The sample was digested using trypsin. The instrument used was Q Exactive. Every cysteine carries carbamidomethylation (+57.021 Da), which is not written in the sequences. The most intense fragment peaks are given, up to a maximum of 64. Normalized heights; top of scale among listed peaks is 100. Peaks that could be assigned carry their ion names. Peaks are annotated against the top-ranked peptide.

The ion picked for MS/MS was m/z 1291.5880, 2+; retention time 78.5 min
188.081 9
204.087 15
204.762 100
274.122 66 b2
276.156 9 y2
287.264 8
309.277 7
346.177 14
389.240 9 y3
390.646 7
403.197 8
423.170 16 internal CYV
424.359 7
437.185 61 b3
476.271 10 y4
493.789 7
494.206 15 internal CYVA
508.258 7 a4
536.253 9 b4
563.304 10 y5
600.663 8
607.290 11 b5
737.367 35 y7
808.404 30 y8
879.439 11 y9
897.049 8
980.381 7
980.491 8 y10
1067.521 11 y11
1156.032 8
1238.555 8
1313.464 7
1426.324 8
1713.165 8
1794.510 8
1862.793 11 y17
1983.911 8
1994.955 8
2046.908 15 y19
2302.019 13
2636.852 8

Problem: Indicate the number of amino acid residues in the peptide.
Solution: Length: 23 residues.

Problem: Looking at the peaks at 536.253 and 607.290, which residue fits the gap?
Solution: Spacing 71.037 -> alanine (A), residue mass 71.037.

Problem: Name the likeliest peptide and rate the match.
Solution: LCYVALDFEQEM[Oxidation]STAASSSSLEK (very strong)

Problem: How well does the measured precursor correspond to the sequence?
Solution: The m/z calculates to 1291.5855, so the error is +2.0 ppm.

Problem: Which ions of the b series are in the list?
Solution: b2, b3, b4 and b5.

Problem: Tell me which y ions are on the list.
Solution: y2, y3, y4, y5, y7, y8, y9, y10, y11, y17 and y19.

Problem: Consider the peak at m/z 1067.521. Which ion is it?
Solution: The signal at m/z 1067.521 is annotated y11: the last 11 residues (STAASSSSLEK), charge 1+.